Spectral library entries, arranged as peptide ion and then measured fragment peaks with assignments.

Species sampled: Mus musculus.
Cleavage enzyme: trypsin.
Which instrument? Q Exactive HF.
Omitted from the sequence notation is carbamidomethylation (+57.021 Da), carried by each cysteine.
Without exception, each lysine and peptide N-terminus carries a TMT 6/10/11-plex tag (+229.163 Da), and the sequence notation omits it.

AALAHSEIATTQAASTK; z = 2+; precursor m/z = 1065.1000
110.072 16 imm H
188.160 7
209.104 6 int. AH
225.099 6 int. HS
230.170 89 whole tag
273.213 15 a1+
301.208 35 b1+
344.250 18 a2+
372.245 87 b2+
376.276 40 y1+
455.254 6
457.334 18 a3+
477.324 25 y2+
485.329 98 b3+
507.317 10
528.372 11 a4+
538.264 8
556.366 100 b4+
559.330 13
564.356 39 y3+
635.394 29 y4+
665.430 22 a5+
693.426 34 b5+
706.431 27 y5+
752.461 6 a6+
780.458 21 b6+
834.490 13 y6+
881.506 10 a7+
891.490 11 b7-H2O+
909.501 39 b7+
935.538 17 y7+
1022.586 18 b8+
1036.586 19 y8+
1093.622 12 b9+
1107.622 25 y9+
1176.661 6 b10-H2O+
1220.707 9 y10+
1349.754 6 y11+
1436.781 11 y12+
1573.843 7 y13+
ID confidence: 90%

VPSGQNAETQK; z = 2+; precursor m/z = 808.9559
157.097 1 int. PS-CO
173.150 4
175.157 2
176.160 5
185.092 2 int. PS
186.088 2 int. GQ
186.153 3
188.160 5
229.167 2
229.186 2
230.170 100 whole tag
259.140 2
301.244 37 a1+
329.239 29 b1+
370.173 4 int. PSGQ
376.276 13 y1+
467.189 3
484.216 2 int. PSGQN
487.306 2 y2-NH3+
504.335 7 y2+
538.226 1
555.253 2 int. PSGQNA
605.383 12 y3+
684.295 1
698.406 2 b5+
716.418 2 y4-H2O+
734.426 6 y4+
805.463 5 y5+
812.446 2 b6+
919.506 4 y6+
1013.531 1
1104.591 2 y8+
1191.617 2 y9+
1270.663 1 y10-H2O+
1271.654 3 y10-NH3+
1288.671 10 y10+
1289.675 12 y10+ iso1
1459.774 2
1460.776 2
1462.788 2
ID confidence: 99%

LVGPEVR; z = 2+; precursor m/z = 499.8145
110.072 100
111.056 3
116.071 3
142.098 4
158.093 7 y1-NH3+
166.061 6
175.119 27 y1+
176.160 3
188.160 4
224.140 59
227.103 4
230.170 47 whole tag
249.098 3
252.134 25
257.161 5 y2-NH3+
267.109 3
274.188 26 y2+
284.124 5 int. GPE
315.260 11 a1+
343.254 17 b1+
355.197 3
376.276 20
381.177 11
383.193 3 int. VGPE
386.260 4
442.323 9 b2+
472.309 5
483.256 4 y4-NH3+
505.319 12
540.278 4 y5-NH3+
557.305 4 y5+
618.403 15
656.374 7 y6+
697.446 10 a5+
725.441 13 b5+
729.437 4
747.446 14
840.495 6
841.496 14
843.505 8
ID confidence: 95%

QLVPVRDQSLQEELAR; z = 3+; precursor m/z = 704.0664
101.072 12 imm Q
102.056 12 imm E
110.072 42
112.087 11 imm R-NH3
115.087 10
116.071 10
120.081 15
136.076 15
158.093 15 y1-NH3+
169.134 14
175.119 54 y1+
230.171 100 whole tag
330.234 10 a1+
358.229 34 b1+
359.239 10 y3+
376.276 44
393.234 9
463.308 29
471.314 44 b2+
473.329 23
488.283 13 y4+
506.318 14
570.382 57 b3+
580.764 12
605.388 16
626.865 10 b9++
658.861 9
745.385 9 y6+
747.439 11 b11++
770.908 9 y13++
791.431 10
811.958 13 b12++
823.416 9
851.414 9
876.481 12 b13++
945.501 10 y8+
977.036 14
978.039 18
1073.563 12 y9+
1523.781 9 y13-NH3+
ID confidence: 99%

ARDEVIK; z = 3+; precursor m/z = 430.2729
102.055 18 imm E
110.072 10
115.087 8
218.150 12
222.157 8
229.158 13 b2++
230.170 73 whole tag
250.679 32
286.671 46 b3++
301.207 12 b1+
315.259 9
337.195 42
343.254 12
351.192 40 b4++
376.276 100 y1+
386.729 14
400.728 13 b5++
415.287 7
466.274 21
489.360 74 y2+
530.321 9
555.309 65 b3-NH3+
558.833 7
565.841 21
566.341 37
567.845 26
572.336 12 b3+
588.428 16 y3+
656.358 15
684.352 63 b4-NH3+
701.380 14 b4+
717.470 7 y4+
755.424 8
783.420 21 b5-NH3+
800.450 10 b5+
885.538 9
972.550 10
974.548 16
978.564 8
980.560 12
ID confidence: 99%